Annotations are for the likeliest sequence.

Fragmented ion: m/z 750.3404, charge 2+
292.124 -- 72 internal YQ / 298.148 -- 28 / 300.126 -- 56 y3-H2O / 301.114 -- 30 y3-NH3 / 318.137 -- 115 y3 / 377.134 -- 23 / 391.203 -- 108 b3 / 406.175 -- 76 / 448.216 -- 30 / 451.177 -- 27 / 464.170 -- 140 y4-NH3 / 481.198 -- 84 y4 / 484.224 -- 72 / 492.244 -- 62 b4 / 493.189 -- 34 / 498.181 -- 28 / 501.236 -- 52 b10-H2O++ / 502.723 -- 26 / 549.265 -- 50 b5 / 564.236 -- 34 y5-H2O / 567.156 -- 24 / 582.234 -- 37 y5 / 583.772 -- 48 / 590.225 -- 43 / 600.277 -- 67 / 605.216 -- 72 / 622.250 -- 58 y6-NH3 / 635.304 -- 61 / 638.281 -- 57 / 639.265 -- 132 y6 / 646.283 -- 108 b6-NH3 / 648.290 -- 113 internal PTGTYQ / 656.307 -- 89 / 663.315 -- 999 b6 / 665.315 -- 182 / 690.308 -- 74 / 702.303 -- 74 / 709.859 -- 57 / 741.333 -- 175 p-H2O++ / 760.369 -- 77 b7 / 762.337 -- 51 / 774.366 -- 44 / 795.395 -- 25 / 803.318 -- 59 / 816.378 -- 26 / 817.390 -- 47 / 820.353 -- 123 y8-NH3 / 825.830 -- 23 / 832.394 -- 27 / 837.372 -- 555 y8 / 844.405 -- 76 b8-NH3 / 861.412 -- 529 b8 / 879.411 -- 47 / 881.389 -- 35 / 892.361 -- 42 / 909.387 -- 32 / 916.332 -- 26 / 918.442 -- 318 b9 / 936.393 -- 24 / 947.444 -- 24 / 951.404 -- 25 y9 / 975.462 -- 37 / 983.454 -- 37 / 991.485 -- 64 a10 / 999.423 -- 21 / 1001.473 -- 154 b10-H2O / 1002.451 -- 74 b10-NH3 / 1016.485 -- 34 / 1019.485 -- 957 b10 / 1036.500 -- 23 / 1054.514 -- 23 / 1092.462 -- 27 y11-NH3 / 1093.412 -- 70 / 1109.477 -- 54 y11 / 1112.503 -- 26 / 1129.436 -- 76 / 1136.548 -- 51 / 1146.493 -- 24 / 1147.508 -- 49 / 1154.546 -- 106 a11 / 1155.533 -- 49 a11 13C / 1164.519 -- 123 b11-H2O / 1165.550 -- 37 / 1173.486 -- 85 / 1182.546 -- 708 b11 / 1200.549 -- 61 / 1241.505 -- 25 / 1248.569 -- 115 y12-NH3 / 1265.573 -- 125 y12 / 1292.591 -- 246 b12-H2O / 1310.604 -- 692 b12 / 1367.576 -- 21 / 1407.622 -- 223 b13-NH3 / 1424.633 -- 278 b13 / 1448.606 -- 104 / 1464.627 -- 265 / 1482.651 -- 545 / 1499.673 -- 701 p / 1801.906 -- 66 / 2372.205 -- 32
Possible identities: {"SFRTGNPTGTYQNG": "very high"}
Modifications: none
Error: -9.2 ppm
Matched intensity: 72%
Bond coverage: 12 of 13
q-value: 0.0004
Protein match: Probable ATP-dependent RNA helicase DDX5 (DDX5, P17844)
Species: Homo sapiens
Neutral mass: 1498.666 Da
Residues whose order the peaks leave open: S1-F2

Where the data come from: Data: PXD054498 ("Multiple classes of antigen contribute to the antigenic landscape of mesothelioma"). The sample under study is from Homo sapiens. Experimental condition: material: pleural effusion cells; clinical group: epithelioid malignant pleural mesothelioma; extract: HLA class I peptides (W6/32 immunoprecipitation). Sample preparation did not include digestion with a protease. Instrument used: Bruker Daltonics timsTOF series.